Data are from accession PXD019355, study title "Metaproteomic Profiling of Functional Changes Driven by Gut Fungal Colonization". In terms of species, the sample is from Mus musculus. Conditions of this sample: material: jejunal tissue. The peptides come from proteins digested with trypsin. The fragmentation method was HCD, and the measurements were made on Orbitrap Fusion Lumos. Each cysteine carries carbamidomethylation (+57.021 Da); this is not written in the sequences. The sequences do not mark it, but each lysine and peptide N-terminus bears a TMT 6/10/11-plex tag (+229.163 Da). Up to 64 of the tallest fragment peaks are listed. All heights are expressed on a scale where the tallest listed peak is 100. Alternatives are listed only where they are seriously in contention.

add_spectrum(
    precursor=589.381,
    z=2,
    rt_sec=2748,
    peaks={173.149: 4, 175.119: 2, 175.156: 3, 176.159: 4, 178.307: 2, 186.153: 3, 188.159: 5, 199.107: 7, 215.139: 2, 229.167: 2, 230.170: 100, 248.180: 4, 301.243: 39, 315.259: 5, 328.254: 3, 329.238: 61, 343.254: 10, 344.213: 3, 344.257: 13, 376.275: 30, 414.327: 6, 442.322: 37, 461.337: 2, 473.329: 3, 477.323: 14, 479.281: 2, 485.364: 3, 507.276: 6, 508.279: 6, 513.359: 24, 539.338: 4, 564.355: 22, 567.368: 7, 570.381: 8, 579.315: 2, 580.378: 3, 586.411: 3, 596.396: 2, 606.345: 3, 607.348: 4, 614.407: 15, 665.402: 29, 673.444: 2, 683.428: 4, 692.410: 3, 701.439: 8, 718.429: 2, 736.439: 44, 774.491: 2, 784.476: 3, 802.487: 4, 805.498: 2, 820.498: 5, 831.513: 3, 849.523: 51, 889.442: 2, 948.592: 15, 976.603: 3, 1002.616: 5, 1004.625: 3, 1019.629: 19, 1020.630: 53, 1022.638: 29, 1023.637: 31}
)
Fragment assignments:
376.275: y1
477.323: y2
564.355: y3
665.402: y4
736.439: y5
849.523: y6
329.238: b1
442.322: b2
513.359: b3
614.407: b4
701.439: b5
802.487: b6
718.429: y5-H2O
831.513: y6-H2O
596.396: b4-H2O
683.428: b5-H2O
784.476: b6-H2O
301.243: a1
414.327: a2
485.364: a3
586.411: a4
673.444: a5
774.491: a6
580.378: prec-H2O(2+)
230.170: tag ion
Candidate: VIATSTK
How sure: 0.99
Mods: only the fixed ones | Molecular formula: C47[13C]8H98N10[15N]2O15 | Bonds covered: 6 of 6 | Measured neutral mass: 1176.747 Da | Order not shown by the fragments: none